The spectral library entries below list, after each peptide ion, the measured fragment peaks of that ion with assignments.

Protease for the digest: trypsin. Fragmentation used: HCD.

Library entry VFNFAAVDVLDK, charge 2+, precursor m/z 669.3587
120.081|100 [Imm-F],129.103|7 [y1-18],130.066|2,130.087|3 [y1-17],136.076|2,
143.082|2 [internal-AA],143.118|2 [internal-AV-28],147.113|9 [y1],171.114|2 [internal-AV],175.088|2,
185.166|1 [internal-VL-28],187.109|3 [internal-VD-28],187.143|1,191.119|2 [internal-FA-28],197.129|2,
201.124|2 [internal-LD-28],213.160|1 [internal-VL],215.104|6 [internal-VD],217.098|7,219.114|3 [internal-FA],
219.150|79 [a2],226.119|2,229.120|2 [internal-LD],234.125|22,242.151|2 [internal-AAV],
244.131|2 [y2-18],245.093|4,245.162|2,247.145|34 [b2],262.115|28,
262.146|6,273.160|2,286.141|9 [internal-AVD],290.152|3 [internal-FAA],314.173|5 [internal-VDV],
316.131|3,328.188|3 [internal-DVL],333.156|13 [internal-NFA],357.178|10 [internal-AAVD],357.221|3,
358.172|2,361.188|21 [b3],364.166|4,375.225|21 [y3],385.210|8 [internal-AVDV],
387.160|4,389.223|1 [internal-FAAV],392.160|1,399.221|2,404.193|8 [internal-NFAA],
409.188|6 [internal-FNF],410.186|1,427.260|1 [internal-VDVL],428.255|3,432.225|1,
435.205|8,443.212|2,456.246|7,458.241|2,463.204|3,
470.259|2,474.294|17 [y4],480.257|2,486.236|3,498.295|3,
503.263|3,504.248|6,506.244|1,508.259|2 [b4],514.233|1,
529.263|1,534.263|2,542.282|2,551.282|1,569.333|2,
571.312|2 [y5-18],572.300|1 [y5-17],589.321|20 [y5],601.265|2,603.320|2,
605.314|1,613.322|2,618.289|6,633.305|1 [b6-17],650.327|1 [b6],
684.360|2,688.391|17 [y6],700.332|3,717.358|3,759.428|36 [y7],
830.465|41 [y8],901.430|2,977.534|19 [y9],987.518|2,998.473|1,
1074.549|5 [y10-17],1091.577|23 [y10],1221.625|2 [y11-17],1238.648|4 [y11],1249.616|1
P(correct): 0.99